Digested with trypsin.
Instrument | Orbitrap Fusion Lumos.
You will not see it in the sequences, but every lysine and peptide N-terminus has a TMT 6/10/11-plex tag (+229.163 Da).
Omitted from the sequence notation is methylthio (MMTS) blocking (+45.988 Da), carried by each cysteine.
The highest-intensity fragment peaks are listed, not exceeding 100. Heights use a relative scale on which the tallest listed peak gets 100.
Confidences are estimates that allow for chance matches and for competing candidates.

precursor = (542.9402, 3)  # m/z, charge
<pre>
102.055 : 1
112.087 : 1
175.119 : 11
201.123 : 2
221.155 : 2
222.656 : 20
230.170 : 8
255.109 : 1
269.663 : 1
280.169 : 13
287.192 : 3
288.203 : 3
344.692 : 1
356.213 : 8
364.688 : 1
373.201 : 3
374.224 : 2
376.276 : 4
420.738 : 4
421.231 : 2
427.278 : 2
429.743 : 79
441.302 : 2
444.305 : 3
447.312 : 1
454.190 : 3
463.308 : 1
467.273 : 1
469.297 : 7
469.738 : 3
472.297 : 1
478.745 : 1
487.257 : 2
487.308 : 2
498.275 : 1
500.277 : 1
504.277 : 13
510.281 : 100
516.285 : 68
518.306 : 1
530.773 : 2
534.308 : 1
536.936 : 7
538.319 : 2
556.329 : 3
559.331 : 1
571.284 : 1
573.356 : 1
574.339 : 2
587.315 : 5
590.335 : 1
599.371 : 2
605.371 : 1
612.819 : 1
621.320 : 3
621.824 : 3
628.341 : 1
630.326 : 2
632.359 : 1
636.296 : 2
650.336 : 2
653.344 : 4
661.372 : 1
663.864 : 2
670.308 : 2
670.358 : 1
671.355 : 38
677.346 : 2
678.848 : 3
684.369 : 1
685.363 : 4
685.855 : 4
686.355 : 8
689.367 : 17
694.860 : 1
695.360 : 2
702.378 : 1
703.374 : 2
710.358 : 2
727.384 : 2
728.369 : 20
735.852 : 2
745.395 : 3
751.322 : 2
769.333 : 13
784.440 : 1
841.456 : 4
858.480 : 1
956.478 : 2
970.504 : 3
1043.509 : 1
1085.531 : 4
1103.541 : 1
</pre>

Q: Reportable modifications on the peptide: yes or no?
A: Yes; phosphorylation on S2.

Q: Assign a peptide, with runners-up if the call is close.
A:
- GS[+79.9663]LSDLGEDRLR (99%)

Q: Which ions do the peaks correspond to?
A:
imm E	102.055
imm R-NH3	112.087
y1	175.119
int(LS)	201.123
y3²⁺	222.656
cleaved tag	230.170
y4²⁺	280.169
b1	287.192
y2	288.203
y5²⁺	344.692
b2-H3PO4	356.213
y6-NH3²⁺	364.688
y6²⁺	373.201
y7-H2O²⁺	420.738
y7-NH3²⁺	421.231
y3-NH3	427.278
y7²⁺	429.743
y3	444.305
b2	454.190
b3-H3PO4	469.297
y8-NH3²⁺	478.745
y8²⁺	487.257
parent-H3PO4³⁺	510.281
y9²⁺	530.773
parent-H2O³⁺	536.936
b4-H3PO4	556.329
y4	559.331
y10²⁺	587.315
b10-H3PO4²⁺	621.320
y11-H3PO4²⁺	621.824
b4-H2O	636.296
b10²⁺	670.308
y5-H2O	670.358
b5-H3PO4	671.355
y6-H2O	727.384
y6-NH3	728.369
y6	745.395
b5-H2O	751.322
b5	769.333
b6-H3PO4	784.440
b7-H3PO4	841.456
y7	858.480
y8-NH3	956.478
b8-H3PO4	970.504
y9-NH3	1043.509
b9-H3PO4	1085.531